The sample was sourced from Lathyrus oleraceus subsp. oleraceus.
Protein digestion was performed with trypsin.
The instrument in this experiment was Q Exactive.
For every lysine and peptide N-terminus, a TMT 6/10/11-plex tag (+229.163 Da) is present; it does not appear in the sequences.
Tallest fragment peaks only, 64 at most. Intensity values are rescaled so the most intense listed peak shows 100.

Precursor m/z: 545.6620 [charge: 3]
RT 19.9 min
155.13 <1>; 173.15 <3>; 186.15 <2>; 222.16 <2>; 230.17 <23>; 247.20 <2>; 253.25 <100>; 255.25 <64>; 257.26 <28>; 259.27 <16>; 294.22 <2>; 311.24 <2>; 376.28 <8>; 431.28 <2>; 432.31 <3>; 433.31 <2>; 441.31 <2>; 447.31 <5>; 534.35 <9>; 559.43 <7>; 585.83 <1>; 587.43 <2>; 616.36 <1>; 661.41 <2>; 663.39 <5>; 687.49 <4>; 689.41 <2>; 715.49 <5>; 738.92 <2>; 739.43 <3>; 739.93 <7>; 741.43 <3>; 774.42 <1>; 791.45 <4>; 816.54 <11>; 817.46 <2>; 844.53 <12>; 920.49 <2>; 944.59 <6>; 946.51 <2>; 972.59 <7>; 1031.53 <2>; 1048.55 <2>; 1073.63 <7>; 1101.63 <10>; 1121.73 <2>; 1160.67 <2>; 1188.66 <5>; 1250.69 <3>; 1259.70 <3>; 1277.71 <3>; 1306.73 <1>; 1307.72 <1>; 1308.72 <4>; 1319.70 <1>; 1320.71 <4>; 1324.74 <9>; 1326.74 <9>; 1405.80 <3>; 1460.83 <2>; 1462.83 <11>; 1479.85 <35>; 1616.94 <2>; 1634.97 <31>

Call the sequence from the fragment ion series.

The precursor ion at m/z 545.6620 carries charge 3+, so its neutral mass is 1633.964 Da.

Series: y; read from: C-terminus; start: water plus a proton (19.018):
y1 376.28: +357.26 = K(+229.16)
y2 447.31: +71.03 = A
y3 534.35: +87.04 = S
y4 663.39: +129.04 = E
y5 791.45: +128.06 = Q
y6 920.49: +129.04 = E
y7 1048.55: +128.06 = Q
Spacing between the final y ion and MH+: 586.42 = K(+229.16) with the terminal +229.16

We read the b series from the N-terminus, starting from a proton (1.007):
b1 587.43: +586.42 = K(+229.16) with the terminal +229.16
b2 715.49: +128.06 = Q
b3 844.53: +129.04 = E
b4 972.59: +128.06 = Q
b5 1101.63: +129.04 = E
b6 1188.66: +87.03 = S
b7 1259.70: +71.04 = A
Taking water and the last b ion from MH+ leaves 357.26 = K(+229.16)

The matched sequence, KQEQESAK, has a theoretical mass of 1633.961 Da.

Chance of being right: 99%
Labelled peaks:
m/z 230.17: cleaved tag
m/z 294.22: b1 2+
m/z 376.28: y1
m/z 447.31: y2
m/z 534.35: y3
m/z 559.43: a1
m/z 585.83: b6-H2O 2+
m/z 587.43: b1
m/z 663.39: y4
m/z 687.49: a2
m/z 715.49: b2
m/z 774.42: y5-NH3
m/z 791.45: y5
m/z 816.54: a3
m/z 844.53: b3
m/z 920.49: y6
m/z 944.59: a4
m/z 972.59: b4
m/z 1031.53: y7-NH3
m/z 1048.55: y7
m/z 1073.63: a5
m/z 1101.63: b5
m/z 1160.67: a6
m/z 1188.66: b6
m/z 1259.70: b7
m/z 1634.97: precursor